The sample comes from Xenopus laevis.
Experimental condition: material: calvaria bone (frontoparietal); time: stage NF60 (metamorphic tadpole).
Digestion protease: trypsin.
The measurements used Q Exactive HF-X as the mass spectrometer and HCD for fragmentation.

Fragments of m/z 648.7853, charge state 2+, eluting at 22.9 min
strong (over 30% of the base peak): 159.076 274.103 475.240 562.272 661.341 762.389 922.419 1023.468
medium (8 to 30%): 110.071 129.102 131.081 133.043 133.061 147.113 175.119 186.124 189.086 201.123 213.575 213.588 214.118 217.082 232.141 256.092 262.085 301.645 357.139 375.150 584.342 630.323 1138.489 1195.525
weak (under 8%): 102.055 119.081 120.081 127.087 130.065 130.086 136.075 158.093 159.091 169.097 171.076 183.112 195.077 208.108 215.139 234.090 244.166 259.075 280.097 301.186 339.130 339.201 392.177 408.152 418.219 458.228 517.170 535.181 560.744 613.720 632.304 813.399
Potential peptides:
1. TGDTC(cam)TVSGWGR - 99%
Modified residues: carbamidomethylation on C5 | Molecular formula: C52H81N17O20S | Bonds covered: 11 of 11 | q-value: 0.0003 | Neutral mass: 1295.556 Da | Residues whose order the peaks leave open: none
Peak labels: 562.272 -> y5 | 762.389 -> y7 | 922.419 -> y8 | 661.341 -> y6 | 274.103 -> b3 | 475.240 -> y4 | 159.076 -> b2 | 1023.468 -> y9 | 375.150 -> b4 | 232.141 -> y2 | 131.081 -> a2 | 133.043 -> immonium C(cam) | 262.085 -> internal-TC(cam) | 217.082 -> internal-DT | 357.139 -> b4-H2O | 1138.489 -> y10 | 175.119 -> y1 | 189.086 -> internal-DT-CO | 1195.525 -> y11 | 256.092 -> b3-H2O | 201.123 -> internal-TV | 517.170 -> b5-H2O | 158.093 -> y1-NH3 | 418.219 -> y3 | 560.744 -> y10-H2O(2+) | 159.091 -> immonium W | 234.090 -> internal-TC(cam)-CO | 183.112 -> internal-TV-H2O | 535.181 -> b5